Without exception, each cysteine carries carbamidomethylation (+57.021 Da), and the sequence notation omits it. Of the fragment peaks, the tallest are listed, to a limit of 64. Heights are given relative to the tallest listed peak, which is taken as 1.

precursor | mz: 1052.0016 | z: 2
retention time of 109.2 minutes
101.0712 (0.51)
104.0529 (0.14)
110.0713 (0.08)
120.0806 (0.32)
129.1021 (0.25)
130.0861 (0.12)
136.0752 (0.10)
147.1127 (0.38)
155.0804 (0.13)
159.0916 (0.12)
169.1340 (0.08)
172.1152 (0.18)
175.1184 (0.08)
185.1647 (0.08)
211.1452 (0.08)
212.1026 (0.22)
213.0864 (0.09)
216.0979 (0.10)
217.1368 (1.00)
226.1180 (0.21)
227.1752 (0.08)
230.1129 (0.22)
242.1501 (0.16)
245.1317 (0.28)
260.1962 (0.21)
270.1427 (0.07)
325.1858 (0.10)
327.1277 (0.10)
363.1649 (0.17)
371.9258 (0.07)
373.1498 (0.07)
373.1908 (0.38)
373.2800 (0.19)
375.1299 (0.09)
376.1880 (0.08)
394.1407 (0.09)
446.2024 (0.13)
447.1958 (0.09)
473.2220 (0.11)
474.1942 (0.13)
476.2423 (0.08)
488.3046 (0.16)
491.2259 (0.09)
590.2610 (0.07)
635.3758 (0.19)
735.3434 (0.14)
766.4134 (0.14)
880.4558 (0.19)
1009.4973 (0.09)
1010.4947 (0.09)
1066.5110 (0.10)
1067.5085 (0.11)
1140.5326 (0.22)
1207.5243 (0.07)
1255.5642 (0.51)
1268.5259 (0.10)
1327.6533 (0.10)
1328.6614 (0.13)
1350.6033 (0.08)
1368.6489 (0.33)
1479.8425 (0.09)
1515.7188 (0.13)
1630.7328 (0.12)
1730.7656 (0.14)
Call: MIQTNFIDMENMFDLLK (confidence 99%)
Modifications: none
Monoisotopic mass: 2101.9887 Da
Error: -0.0 ppm
Bonds covered: 14 of 16
Protein: ATP-binding cassette sub-family B member 6 (ABCB6, Q9NP58)
Species: Homo sapiens
Residues whose order the peaks leave open: M1-I2, T4-N5
Peak identities:
- imm Q, 101.0712
- imm M, 104.0529
- imm F, 120.0806
- y1-18, 129.1021
- y1-17, 130.0861
- y1, 147.1127
- internal QT-18, 212.1026
- internal TN, 216.0979
- a2, 217.1368
- internal LL, 227.1752
- internal QT, 230.1129
- internal IQ, 242.1501
- b2, 245.1317
- y2, 260.1962
- internal TNF, 363.1649
- b3, 373.1908
- y3, 373.2800
- internal MEN, 375.1299
- internal FID, 376.1880
- internal MFD, 394.1407
- y4, 488.3046
- internal QTNF, 491.2259
- y5, 635.3758
- b6, 735.3434
- y6, 766.4134
- y7, 880.4558
- y8, 1009.4973
- y8 13C, 1010.4947
- y9, 1140.5326
- y10, 1255.5642
- y11, 1368.6489
- y12, 1515.7188

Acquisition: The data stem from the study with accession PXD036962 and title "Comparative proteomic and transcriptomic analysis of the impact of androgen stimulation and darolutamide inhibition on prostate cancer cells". Sample from Homo sapiens. Conditions of this sample: strain: VCaP; material: prostate cancer cell line. The peptides result from digestion with trypsin. Instrument: Q Exactive Plus, HCD.